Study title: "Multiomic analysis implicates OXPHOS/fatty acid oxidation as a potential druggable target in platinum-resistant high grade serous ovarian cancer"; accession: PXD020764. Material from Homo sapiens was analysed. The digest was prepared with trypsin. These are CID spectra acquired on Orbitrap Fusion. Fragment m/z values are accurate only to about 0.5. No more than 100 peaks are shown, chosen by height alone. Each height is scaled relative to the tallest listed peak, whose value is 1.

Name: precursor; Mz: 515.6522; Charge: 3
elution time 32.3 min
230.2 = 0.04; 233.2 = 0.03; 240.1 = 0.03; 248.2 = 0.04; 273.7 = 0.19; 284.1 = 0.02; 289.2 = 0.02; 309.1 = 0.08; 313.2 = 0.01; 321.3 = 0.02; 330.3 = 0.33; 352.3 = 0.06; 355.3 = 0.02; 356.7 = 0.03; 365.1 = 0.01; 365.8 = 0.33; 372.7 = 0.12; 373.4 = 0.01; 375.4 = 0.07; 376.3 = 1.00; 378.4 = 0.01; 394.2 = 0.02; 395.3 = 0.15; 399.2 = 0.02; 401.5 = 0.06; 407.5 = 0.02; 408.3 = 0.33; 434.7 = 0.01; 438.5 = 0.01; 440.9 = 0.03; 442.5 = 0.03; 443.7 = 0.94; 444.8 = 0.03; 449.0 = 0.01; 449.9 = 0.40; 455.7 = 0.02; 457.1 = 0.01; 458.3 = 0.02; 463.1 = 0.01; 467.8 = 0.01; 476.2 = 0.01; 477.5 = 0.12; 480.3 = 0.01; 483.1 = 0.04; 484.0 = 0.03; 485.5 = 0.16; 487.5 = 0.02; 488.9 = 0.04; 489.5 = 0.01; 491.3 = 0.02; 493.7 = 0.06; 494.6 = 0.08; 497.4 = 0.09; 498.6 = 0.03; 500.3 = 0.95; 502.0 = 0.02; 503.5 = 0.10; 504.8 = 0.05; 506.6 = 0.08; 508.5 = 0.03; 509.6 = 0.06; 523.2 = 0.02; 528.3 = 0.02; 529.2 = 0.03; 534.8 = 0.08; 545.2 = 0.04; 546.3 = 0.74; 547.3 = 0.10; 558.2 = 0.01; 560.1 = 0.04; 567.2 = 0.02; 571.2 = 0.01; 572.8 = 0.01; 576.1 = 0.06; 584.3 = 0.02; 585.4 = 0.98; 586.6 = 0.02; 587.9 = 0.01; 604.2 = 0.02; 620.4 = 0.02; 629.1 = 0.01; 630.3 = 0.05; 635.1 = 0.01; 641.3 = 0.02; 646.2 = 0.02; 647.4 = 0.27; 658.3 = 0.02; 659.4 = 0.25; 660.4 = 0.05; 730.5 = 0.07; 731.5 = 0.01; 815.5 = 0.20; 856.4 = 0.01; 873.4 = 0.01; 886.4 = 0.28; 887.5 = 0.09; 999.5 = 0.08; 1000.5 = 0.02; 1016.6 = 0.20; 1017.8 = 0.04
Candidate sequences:
1. (+229.16)-TSTGAPAAIK(+42.01)K(+229.16) | 99%
Mods: a TMT 6/10/11-plex tag on the N-terminus, acetylation on K10 and a TMT 6/10/11-plex tag on K11; Chemical formula: C63[13C]8H123N15[15N]2O20; Calculated monoisotopic mass: 1543.9339 Da; Cleavages seen: 7 of 10; Taxon: Homo sapiens; Order not shown by the fragments: T1-G4
Peak annotations: y2++ (273.7) | y3++ (330.3) | y4++ (365.8) | b6++ (372.7) | y1 (376.3) | y5++ (401.5) | b7++ (408.3) | b8++ (443.7) | y6++ (449.9) | y7++ (485.5) | b9++ (500.3) | y2 (546.3) | y2 M+1 (547.3) | b10++ (585.4) | b5 (647.4) | y3 (659.4) | y3 M+1 (660.4) | y4 (730.5) | y4 M+1 (731.5) | b7 (815.5) | b8 (886.4) | b8 M+1 (887.5) | b9 (999.5) | b9 M+1 (1000.5)